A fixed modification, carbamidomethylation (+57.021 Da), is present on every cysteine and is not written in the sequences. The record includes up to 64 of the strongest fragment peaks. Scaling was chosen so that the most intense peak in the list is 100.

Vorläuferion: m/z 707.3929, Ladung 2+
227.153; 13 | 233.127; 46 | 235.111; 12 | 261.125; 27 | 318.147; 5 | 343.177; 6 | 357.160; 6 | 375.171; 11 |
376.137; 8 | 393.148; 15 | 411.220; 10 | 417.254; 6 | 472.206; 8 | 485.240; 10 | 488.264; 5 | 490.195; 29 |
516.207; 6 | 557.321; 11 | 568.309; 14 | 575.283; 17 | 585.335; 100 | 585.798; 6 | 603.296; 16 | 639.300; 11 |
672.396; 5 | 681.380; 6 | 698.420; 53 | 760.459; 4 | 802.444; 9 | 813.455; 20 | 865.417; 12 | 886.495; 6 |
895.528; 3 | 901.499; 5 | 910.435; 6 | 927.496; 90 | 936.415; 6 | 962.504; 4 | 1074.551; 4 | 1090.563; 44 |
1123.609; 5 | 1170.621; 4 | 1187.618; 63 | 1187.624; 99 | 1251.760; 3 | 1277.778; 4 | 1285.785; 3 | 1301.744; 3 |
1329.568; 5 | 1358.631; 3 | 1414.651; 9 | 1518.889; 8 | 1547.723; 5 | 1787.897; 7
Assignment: IIPYNDLPALER
Conf.: 99%
Formula: C65H104N16O19 | Calculated mass: 1412.7664 Da | Share of listed intensity explained: 52% | Backbone bonds with an ion: 7 of 11 | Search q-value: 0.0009 | Measured neutral mass: 1412.771 Da
Fragment matches: 261.125: int PY; 375.171: int PYN; 417.254: y3+; 490.195: int PYND; 568.309: y5-NH3+; 585.335: y5+; 585.798: y10-NH3++; 698.420: y6+; 813.455: y7+; 927.496: y8+; 1090.563: y9+; 1187.618: y10+

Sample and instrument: The origin of the sample is Xenopus laevis. Formaldehyde cross-linked nuclei, sonication, immunoprecipitation with anti-Plk1 or pre-immune serum on protein A Sepharose, short SDS-PAGE, in-gel trypsin digestion; nanoRSLC C18 75 cm, 180 min gradient, TripleTOF 4600, DDA top 20 CID. Recorded for this sample: material: chromatin immunoprecipitate from sperm nuclei replicated in egg extract; extract: formaldehyde cross-linked chromatin immunoprecipitation, in-gel tryptic digest. Digestion protease: trypsin. Mass spectrometer: TripleTOF 4600.